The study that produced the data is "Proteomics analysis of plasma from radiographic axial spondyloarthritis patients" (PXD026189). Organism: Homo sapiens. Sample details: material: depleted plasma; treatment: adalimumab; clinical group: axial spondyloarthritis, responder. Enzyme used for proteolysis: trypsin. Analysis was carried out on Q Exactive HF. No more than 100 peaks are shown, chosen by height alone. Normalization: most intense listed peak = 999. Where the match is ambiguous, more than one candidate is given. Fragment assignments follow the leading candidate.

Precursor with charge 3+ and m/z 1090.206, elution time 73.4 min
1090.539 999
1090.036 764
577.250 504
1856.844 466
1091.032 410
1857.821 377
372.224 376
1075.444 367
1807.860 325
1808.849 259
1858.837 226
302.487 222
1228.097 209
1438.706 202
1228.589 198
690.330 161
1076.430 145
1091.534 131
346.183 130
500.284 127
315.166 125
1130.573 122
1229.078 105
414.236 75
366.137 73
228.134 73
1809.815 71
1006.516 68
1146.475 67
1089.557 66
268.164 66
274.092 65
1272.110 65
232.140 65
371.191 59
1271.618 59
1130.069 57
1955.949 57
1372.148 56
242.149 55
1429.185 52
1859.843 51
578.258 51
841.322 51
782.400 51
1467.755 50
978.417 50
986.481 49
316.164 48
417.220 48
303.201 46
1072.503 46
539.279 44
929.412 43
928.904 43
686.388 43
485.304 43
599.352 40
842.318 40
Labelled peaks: 228.134 is int(VQ), 232.140 is y2, 242.149 is int(QL), 268.164 is b3-H2O, 315.166 is int(SVQ), 316.164 is int(PAF), 346.183 is y3, 371.191 is int(QLE), 414.236 is b4, 417.220 is y4, 500.284 is int(PAFLA), 577.250 is y5, 578.258 is y5 iso1, 599.352 is int(PAFLAV), 690.330 is y6, 841.322 is y7, 1075.444 is y9, 1146.475 is y10, 1228.097 is y22(2+), 1228.589 is y22(2+) iso1, 1271.618 is y23(2+), 1272.110 is y23(2+) iso1, 1856.844 is y16
Sequences that fit:
* VSVQLEASPAFLAVPVEKEQAPHC(+47.98)IC(+57.02)ANGR 40%